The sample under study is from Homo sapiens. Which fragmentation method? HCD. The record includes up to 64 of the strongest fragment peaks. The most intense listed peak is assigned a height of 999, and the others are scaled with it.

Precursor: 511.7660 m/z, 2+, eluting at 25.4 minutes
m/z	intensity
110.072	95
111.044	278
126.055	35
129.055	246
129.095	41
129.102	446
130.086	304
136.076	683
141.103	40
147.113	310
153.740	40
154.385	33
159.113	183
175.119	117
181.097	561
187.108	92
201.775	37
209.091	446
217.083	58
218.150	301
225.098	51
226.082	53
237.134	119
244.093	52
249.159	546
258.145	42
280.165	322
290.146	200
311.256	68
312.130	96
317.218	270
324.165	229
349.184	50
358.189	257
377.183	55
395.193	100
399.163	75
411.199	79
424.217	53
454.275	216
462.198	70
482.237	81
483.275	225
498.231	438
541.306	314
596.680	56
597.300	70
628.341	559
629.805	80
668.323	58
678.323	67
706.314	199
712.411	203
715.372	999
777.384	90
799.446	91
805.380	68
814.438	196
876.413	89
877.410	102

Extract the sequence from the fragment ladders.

Since the precursor at m/z 511.7660 has charge 2+, its neutral mass is 1021.517 Da.

y ions read from the C-terminal end; the starting point is water plus a proton (19.018):
y1 147.113: +128.095 = K
y2 218.150: +71.037 = A
y3 317.218: +99.068 = V
y4 454.275: +137.057 = H
y5 541.306: +87.031 = S
y6 628.341: +87.035 = S
y7 715.372: +87.031 = S
y8 814.438: +99.066 = V
Last y ion to MH+: 208.09 = a mass that would fit A + H

For the b series, read from the N-terminus and start from a proton (1.007):
b2 209.091: +208.084 = a mass that would fit A + H
b4 395.193: +186.102 = a mass that would fit S + V
b? 706.314: +311.121 = a gap (residues unknown)
b? 805.380: +99.066 = V
b? 876.413: +71.033 = A
Gap from the last b ion to MH+ - H2O: 128.10 = K

Together the steps give [gap 208.084]VSSSHVAK, with each open stretch written as its mass.

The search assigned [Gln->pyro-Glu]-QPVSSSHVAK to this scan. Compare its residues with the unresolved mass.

- [Gln->pyro-Glu]-QP: calculated 208.085, observed 208.084
Whole peptide: calculated 1021.519 Da, measured 1021.517.

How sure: 0.99
Peak labels: 715.372 is y7+; 181.097 is a2+; 628.341 is y6+; 129.102 is y1-H2O+; 209.091 is b2+; 280.165 is a3+; 541.306 is y5+; 147.113 is y1+; 130.086 is y1-NH3+; 218.150 is y2+; 317.218 is y3+; 358.189 is y7++; 324.165 is internal SHV; 454.275 is y4+; 290.146 is b3-H2O+; 706.314 is b7+; 814.438 is y8+; 159.113 is internal VS-CO; 237.134 is internal HV; 395.193 is b4+; 312.130 is internal SSH; 110.072 is imm(H); 187.108 is internal VS; 777.384 is a8+; 876.413 is b9+; 411.199 is internal SSHV; 399.163 is internal SSSH; 805.380 is b8+; 678.323 is a7+; 377.183 is b4-H2O+; 225.098 is internal SH; 349.184 is y7-H2O++